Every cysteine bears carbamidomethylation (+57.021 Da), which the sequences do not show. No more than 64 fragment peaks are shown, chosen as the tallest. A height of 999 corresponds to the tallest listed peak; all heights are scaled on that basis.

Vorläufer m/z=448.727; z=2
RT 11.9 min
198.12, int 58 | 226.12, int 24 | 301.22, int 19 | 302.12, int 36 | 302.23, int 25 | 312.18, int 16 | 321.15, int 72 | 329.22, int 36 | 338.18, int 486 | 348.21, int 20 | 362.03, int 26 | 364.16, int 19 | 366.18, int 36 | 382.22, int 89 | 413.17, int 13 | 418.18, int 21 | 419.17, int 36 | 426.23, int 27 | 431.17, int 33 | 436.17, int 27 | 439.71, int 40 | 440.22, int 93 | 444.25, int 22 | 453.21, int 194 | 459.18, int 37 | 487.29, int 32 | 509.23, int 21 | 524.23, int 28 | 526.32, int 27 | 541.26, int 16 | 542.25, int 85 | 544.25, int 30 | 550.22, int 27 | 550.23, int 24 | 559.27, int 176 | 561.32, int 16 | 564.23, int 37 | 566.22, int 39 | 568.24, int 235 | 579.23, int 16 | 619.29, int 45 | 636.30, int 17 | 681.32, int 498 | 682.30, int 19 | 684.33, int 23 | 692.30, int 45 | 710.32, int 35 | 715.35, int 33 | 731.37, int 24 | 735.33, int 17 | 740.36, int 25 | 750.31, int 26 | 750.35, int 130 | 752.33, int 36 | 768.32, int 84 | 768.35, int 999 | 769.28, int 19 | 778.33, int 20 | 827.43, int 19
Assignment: KSLDDYR, very high, 99%
Chemical formula: C38H61N11O14 | Calculated monoisotopic mass: 895.4399 Da | Species: Caulobacter vibrioides
What each peak is:
- 198.12: b2-H2O
- 321.15: y2-NH3
- 329.22: b3
- 338.18: y2
- 426.23: b4-H2O
- 431.17: internal-SLDD
- 440.22: parent-NH3 2+
- 444.25: b4
- 453.21: y3
- 541.26: b5-H2O
- 542.25: b5-NH3
- 550.23: y4-H2O
- 559.27: b5
- 568.24: y4
- 681.32: y5
- 750.35: y6-H2O
- 768.35: y6

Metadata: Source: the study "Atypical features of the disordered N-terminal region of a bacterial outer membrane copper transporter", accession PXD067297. The sample was prepared from Caulobacter vibrioides NA1000. Experimental condition: strain: NA1000; medium: PYE. The peptides come from proteins digested with trypsin. Spectrometer: timsTOF Pro.